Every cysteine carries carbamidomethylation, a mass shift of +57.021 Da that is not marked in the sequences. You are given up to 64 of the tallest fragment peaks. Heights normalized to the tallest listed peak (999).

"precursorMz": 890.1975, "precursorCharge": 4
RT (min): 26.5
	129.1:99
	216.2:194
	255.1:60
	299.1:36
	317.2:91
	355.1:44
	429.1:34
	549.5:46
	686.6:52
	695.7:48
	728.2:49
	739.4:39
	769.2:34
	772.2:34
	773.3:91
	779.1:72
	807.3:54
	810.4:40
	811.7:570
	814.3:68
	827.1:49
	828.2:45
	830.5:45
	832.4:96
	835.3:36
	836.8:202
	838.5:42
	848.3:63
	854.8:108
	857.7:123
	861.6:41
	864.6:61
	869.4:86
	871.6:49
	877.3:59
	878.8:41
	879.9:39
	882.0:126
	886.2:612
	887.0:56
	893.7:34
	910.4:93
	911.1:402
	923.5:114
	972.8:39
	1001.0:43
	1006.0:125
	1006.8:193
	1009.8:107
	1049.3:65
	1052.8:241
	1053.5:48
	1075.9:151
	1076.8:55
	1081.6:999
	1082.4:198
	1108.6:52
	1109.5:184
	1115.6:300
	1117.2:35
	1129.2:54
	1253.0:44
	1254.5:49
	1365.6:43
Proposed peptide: SKTPETNAPQGNTQSGDGKDTARPVPAPQVQPQR
P(correct): 0.90
Theoretical neutral mass: 3556.7618 Da
Mass error: -0.3 ppm
Intensity explained: 28%
Source protein: C-type cytochrome (KEC54_01455, A0AAX3WI59)
Protein's organism: Methylorubrum extorquens
Observed mass: 3556.761 Da
Order taken from the database: S1-K2, P4-E5, T6-Q10, G11-Q14, S15-D17, G18-K19, T21-P26, A27-R34
Fragment annotation: b2 = 216.2, b3-H2O = 299.1, b3 = 317.2, y14++ = 773.3, y15++ = 830.5, b17++ = 857.7, y8 = 923.5, y29+++ = 1006.0, y20++ = 1052.8, y31+++ = 1081.6, y24++ = 1253.0

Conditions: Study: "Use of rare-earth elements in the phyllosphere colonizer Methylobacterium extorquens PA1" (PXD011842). Sample: Methylorubrum extorquens PA1. Sample details: strain: PA1; material: bacterial cells; setting: in planta (Arabidopsis thaliana phyllosphere). The digesting enzyme was trypsin. Mass spectrometer: Orbitrap Fusion. Fragmentation method: HCD. MS2 resolution: low (0.5 m/z tolerance).